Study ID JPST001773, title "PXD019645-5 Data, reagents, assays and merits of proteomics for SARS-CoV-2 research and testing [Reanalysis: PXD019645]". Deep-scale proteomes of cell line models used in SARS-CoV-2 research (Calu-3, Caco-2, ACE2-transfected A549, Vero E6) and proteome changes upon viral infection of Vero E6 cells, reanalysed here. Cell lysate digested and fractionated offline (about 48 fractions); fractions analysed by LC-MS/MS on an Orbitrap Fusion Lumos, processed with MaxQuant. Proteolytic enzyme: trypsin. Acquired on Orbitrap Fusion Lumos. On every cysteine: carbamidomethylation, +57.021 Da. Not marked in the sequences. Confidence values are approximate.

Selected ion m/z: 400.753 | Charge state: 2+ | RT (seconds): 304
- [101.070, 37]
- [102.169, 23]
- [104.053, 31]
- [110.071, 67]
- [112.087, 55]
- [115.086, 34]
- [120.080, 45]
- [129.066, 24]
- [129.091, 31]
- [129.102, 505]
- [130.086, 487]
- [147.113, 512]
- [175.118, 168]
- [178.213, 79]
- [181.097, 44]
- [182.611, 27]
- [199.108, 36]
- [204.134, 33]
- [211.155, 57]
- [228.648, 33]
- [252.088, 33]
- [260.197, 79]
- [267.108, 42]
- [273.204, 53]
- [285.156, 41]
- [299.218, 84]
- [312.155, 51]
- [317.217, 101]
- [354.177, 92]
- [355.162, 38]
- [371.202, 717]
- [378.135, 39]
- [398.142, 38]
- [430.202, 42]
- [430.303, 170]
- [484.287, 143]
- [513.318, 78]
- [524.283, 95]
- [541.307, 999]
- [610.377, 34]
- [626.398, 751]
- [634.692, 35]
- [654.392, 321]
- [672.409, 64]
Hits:
* RVDIGLK: low, 60%
* something unlisted: low, 40%
Marked peaks: {"Imm-R-17": 112.087, "y1-18": 129.102, "y1-17": 130.086, "y1": 147.113, "y2": 260.197, "y3": 317.217, "b3-17": 354.177, "b3": 371.202, "y4": 430.303, "b4": 484.287, "b5-17": 524.283, "b5": 541.307, "a6": 626.398, "b6": 654.392}